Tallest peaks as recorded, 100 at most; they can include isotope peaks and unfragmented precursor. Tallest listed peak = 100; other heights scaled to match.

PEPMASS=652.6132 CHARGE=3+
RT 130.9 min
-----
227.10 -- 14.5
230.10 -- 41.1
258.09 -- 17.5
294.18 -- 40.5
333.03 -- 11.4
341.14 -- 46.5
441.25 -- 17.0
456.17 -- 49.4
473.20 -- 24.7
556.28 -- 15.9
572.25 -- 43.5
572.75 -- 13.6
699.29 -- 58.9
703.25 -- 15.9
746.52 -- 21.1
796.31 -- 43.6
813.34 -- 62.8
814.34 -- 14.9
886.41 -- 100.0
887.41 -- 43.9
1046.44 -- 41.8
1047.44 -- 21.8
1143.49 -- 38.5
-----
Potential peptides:
1. KDDNPENPC[+57.0215]GC[+57.0215]IDFFK (firm, 99%)
Mods: carbamidomethylation on C9 and carbamidomethylation on C11; Formula: C83H122N22O29S2; Error: -0.6 ppm; Intensity explained: 96%; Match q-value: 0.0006; Neutral mass: 1954.818 Da; Order not shown by the fragments: K1-N4, P5-E6, G10-I12, F15-K16
Peaks accounted for: 886.41 -> y7+ | 813.34 -> b7+ | 699.29 -> b6+ | 456.17 -> b4-NH3+ | 341.14 -> b3-H2O+ | 887.41 -> y7+ isotope | 796.31 -> b7-NH3+ | 572.25 -> y9++ | 1046.44 -> y8+ | 230.10 -> internal PC[+57.0215]-CO | 294.18 -> y2+ | 1143.49 -> y9+ | 473.20 -> b4+ | 1047.44 -> y8+ isotope | 258.09 -> internal PC[+57.0215] | 441.25 -> y3+ | 556.28 -> y4+ | 703.25 -> internal PC[+57.0215]GC[+57.0215]ID | 814.34 -> b7+ isotope | 227.10 -> b2-NH3+ | 572.75 -> y9++ isotope

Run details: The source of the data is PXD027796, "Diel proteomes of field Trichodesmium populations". Conditions of this sample: organism: Trichodesmium; material: colonies of mixed morphology; setting: open ocean surface, subtropical Atlantic; extract: SDS protein extract, tryptic digest. Proteins were cut into peptides with trypsin. Spectrometer: Q Exactive HF.